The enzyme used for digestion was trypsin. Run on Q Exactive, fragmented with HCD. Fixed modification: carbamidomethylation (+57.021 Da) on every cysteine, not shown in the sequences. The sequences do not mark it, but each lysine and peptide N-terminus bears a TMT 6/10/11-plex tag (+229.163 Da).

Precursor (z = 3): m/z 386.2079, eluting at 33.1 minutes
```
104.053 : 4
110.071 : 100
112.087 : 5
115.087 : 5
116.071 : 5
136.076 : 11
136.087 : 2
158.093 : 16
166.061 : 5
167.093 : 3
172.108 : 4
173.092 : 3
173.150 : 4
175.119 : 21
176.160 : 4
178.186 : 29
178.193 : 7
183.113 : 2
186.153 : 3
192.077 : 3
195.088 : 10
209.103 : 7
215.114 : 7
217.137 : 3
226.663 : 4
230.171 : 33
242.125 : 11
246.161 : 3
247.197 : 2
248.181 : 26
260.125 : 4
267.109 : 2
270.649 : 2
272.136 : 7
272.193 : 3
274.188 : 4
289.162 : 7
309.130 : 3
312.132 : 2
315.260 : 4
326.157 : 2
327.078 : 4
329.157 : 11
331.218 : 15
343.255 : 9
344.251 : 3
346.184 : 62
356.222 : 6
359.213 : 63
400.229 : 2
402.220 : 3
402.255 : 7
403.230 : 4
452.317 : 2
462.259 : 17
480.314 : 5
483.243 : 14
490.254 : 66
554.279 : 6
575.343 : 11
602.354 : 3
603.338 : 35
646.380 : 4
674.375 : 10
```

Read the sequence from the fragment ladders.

The precursor's neutral mass is 1155.602 Da, given m/z 386.2079 and charge 3+.

y ladder from the C-terminus, baseline water + proton = 19.018:
y1 175.119: +156.101 = R
y(n) 289.162: +114.043 = tentatively N, or G + G
y(n) 346.184: +57.022 = G
y(n) 483.243: +137.059 = H
y(n) 554.279: +71.036 = A
Remaining mass between the last y ion and MH+: 602.33 = a gap of unknown composition

The b series goes from the N-terminus, and its starting value is a proton (1.007):
b1 359.213: +358.206 = E with the terminal +229.16
b2 490.254: +131.041 = M
b3 603.338: +113.084 = L/I
b4 674.375: +71.037 = A

Result: EMLAHG[114.043 Da]R, incomplete where a mass is shown. Any L could be I.

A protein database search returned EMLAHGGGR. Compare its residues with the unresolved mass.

Gap 114.043 -> GG (114.043)
The peptide's calculated mass is 1155.602 Da.

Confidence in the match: 99%
Peaks accounted for: {"110.071": "Imm-H", "490.254": "b2", "359.213": "b1", "346.184": "y4", "603.338": "b3", "230.171": "intact tag", "175.119": "y1", "462.259": "a2", "158.093": "y1-17", "331.218": "a1", "483.243": "y5", "329.157": "y4-17", "242.125": "y5(2+)", "575.343": "a3", "195.088": "internal-HG", "674.375": "b4", "215.114": "y2-17", "289.162": "y3", "209.103": "internal-AH", "272.136": "y3-17", "554.279": "y6", "112.087": "Imm-R-17", "646.380": "a4", "104.053": "Imm-M", "309.130": "internal-HGGG", "167.093": "internal-HG-28"}